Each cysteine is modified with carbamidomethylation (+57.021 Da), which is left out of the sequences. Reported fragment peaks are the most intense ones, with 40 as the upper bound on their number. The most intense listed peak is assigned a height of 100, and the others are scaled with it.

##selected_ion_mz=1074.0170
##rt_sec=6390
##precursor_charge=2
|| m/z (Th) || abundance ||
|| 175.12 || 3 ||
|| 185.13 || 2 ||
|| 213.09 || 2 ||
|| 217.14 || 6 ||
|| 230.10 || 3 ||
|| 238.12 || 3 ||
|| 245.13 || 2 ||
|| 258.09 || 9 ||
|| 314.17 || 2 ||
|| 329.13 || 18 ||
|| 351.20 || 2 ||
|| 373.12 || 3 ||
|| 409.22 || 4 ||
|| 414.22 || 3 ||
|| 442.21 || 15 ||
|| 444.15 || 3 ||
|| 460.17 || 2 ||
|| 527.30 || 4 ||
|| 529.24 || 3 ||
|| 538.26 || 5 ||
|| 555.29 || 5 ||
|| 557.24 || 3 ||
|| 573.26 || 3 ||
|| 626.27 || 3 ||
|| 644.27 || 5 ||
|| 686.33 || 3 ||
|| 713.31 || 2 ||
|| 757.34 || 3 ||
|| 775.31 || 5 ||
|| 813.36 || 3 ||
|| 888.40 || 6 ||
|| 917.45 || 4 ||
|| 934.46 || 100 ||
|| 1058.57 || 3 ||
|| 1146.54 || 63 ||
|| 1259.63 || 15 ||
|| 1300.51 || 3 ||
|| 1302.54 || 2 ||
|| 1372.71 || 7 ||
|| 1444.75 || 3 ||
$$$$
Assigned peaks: y1+ = 175.12, y3+ = 409.22, y4+ = 538.26, y8+ = 934.46, y10+ = 1146.54, y11+ = 1259.63, y12+ = 1372.71, b2+ = 245.13, b7+ = 775.31, b8+ = 888.40, y8-NH3+ = 917.45, a2+ = 217.14, internal AL = 185.13, internal DP = 213.09, internal PC-CO = 230.10, internal PC = 258.09, internal PCA = 329.13, internal DPC = 373.12, internal PCAL = 442.21, internal DPCA = 444.15
Best candidate: MLSDPCALLPDPAVEESFR (90%)
Formula: C93H147N23O31S2
Mass error: +5.6 ppm
Backbone bonds with an ion: 8 of 18
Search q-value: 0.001
Source protein: CREB-regulated transcription coactivator 2 (CRTC2, Q53ET0)
Protein positions: 670-688
Precursor neutral mass: 2146.019 Da
Specificity: one end was not made by the enzyme

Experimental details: Sampled organism(s): Homo sapiens. CRTC2 pull-down with Dynabeads from irradiated cells; reduction, alkylation, overnight trypsin digestion; EASY-nLC 1200 C18 nano-LC, 130 min gradient; Orbitrap Eclipse, data-dependent acquisition, MS1 60,000 and MS2 15,000 resolution. Proteolytic enzyme: trypsin. Spectra were recorded on Orbitrap Eclipse using HCD fragmentation.